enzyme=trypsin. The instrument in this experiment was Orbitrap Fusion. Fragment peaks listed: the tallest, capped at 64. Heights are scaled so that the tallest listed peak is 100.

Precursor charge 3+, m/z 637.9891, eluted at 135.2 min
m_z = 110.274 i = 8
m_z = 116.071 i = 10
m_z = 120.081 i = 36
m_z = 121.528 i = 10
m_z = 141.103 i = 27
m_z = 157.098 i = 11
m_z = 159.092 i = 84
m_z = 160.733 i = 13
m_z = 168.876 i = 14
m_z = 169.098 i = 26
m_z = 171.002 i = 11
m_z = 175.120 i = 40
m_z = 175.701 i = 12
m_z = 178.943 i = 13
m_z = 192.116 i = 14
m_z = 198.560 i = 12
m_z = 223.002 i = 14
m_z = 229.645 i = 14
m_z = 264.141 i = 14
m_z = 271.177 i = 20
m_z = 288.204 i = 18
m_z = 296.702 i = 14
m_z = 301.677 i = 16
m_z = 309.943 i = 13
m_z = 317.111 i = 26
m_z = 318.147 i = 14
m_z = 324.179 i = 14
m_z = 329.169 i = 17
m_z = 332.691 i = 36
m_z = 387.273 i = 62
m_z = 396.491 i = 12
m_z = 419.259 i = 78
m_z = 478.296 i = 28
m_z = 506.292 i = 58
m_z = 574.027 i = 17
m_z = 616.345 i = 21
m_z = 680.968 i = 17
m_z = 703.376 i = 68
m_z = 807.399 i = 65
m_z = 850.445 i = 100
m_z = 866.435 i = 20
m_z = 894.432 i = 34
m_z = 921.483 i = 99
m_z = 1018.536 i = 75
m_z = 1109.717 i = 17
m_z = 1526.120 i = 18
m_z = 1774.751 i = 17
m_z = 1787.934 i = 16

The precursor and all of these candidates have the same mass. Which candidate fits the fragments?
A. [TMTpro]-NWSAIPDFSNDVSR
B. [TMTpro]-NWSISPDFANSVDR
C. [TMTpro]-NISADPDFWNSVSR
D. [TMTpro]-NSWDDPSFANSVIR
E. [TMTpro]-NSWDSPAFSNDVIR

E
Matched b and y ion counts: 2 for A, 2 for B, 2 for C, 6 for D and 12 for E.

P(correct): 0.99
Assignments: 175.120 y1, 288.204 y2, 387.273 y3, 616.345 y5, 703.376 y6, 850.445 y7, 921.483 y8, 1018.536 y9, 419.259 b1, 506.292 b2, 807.399 b4, 894.432 b5, 271.177 y2-NH3, 478.296 a2, 866.435 a5, 141.103 int. PA-CO, 169.098 int. PA, 317.111 int. SND, 120.081 immonium F, 159.092 immonium W